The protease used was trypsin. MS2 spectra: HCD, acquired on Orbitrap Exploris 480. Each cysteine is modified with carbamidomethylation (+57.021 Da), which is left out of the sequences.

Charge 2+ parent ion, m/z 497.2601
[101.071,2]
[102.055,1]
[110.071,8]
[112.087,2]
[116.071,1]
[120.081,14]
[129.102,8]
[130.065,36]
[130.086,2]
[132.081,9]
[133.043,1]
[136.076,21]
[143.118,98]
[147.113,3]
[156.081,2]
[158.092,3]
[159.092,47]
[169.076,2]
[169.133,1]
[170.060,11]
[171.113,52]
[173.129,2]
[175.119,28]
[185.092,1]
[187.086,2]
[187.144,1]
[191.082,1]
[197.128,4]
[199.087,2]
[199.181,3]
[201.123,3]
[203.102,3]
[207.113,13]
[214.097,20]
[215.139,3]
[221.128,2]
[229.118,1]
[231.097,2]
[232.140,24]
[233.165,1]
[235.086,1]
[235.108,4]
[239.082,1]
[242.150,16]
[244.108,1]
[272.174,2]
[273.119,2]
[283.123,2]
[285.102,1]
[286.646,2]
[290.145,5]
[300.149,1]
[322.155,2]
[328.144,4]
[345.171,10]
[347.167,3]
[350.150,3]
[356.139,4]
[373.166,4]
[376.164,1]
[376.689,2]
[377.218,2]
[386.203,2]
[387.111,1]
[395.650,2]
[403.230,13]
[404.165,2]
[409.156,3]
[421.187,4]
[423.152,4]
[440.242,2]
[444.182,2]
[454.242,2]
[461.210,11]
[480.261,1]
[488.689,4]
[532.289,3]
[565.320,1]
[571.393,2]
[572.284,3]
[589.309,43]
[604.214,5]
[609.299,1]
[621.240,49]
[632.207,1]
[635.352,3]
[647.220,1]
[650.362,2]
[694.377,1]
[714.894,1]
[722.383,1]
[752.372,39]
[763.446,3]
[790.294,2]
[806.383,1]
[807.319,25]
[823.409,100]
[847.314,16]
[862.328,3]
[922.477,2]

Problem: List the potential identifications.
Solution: AVAYWLDR
Certainty: near certain, 99%

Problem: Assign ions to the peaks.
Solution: 112.087 is imm(R-NH3); 136.076 is imm(Y); 143.118 is a2; 158.092 is y1-NH3; 159.092 is imm(W); 171.113 is b2; 175.119 is y1; 201.123 is int(LD-CO); 207.113 is int(AY-CO); 229.118 is int(LD); 235.108 is int(AY); 242.150 is b3; 273.119 is y2-NH3; 286.646 is y4-NH3++; 290.145 is y2; 322.155 is int(YW-CO); 350.150 is int(YW); 376.689 is y5++; 386.203 is y3-NH3; 403.230 is y3; 421.187 is int(AYW); 572.284 is y4-NH3; 589.309 is y4; 752.372 is y5; 806.383 is y6-NH3; 823.409 is y6; 922.477 is y7